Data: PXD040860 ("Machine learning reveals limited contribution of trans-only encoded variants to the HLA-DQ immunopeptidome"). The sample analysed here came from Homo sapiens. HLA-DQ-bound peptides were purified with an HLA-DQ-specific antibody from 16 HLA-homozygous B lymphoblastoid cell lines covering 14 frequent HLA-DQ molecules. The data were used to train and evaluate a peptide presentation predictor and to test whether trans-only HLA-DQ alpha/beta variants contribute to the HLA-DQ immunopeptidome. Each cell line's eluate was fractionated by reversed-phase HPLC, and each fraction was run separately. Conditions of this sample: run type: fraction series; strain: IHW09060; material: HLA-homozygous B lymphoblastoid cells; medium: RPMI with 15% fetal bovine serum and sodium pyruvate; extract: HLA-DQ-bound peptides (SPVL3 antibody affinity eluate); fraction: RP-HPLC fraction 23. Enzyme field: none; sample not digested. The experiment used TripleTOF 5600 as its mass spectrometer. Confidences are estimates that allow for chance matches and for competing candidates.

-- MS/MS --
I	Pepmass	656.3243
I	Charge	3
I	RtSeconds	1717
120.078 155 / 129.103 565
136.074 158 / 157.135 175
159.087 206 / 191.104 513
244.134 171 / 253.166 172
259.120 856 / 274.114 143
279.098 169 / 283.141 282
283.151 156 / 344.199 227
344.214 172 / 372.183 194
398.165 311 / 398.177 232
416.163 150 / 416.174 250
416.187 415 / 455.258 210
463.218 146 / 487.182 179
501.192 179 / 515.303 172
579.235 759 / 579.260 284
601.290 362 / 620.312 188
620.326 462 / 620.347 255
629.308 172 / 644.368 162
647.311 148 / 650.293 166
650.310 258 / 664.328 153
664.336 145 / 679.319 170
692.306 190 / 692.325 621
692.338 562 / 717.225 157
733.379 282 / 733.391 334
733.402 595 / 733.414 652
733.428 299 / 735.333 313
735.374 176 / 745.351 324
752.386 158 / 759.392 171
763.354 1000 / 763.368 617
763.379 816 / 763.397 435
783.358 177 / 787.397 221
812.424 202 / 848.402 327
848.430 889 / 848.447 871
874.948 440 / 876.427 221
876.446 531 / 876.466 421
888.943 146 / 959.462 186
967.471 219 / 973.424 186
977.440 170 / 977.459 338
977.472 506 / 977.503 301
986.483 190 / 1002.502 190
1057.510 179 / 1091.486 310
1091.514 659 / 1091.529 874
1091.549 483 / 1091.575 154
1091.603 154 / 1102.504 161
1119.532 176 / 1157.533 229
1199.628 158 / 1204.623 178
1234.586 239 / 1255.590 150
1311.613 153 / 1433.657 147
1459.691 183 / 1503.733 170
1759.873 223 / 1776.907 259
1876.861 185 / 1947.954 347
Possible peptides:
1. DGKDYIALNEDLRSWTA	50%
2. DGKDYLALNEDLRSWTA	50%
The I/L forms fit the peaks equally well.
Peak assignments under the best match: immonium Y (136.074); y2 (191.104); b3-H2O (283.141); b4-H2O (398.165); b4 (416.174); int(DYIA) (463.218); b5 (579.235); y5 (620.312); y11-H2O^2 (629.308); prec-H2O^3 (650.310); a6 (664.336); b6 (692.325); y6 (733.402); a7 (735.374); b7-H2O (745.351); b13^2 (752.386); b7 (763.368); b14-NH3^2 (787.397); y7 (848.430); a8 (848.447); b8 (876.446); b15^2 (888.943); y8-H2O (959.462); y8 (977.472); y9 (1091.514); a10 (1091.549); b10-NH3 (1102.504); b10 (1119.532); y10 (1204.623); b11 (1234.586); b13 (1503.733); b15-NH3 (1759.873); b15 (1776.907)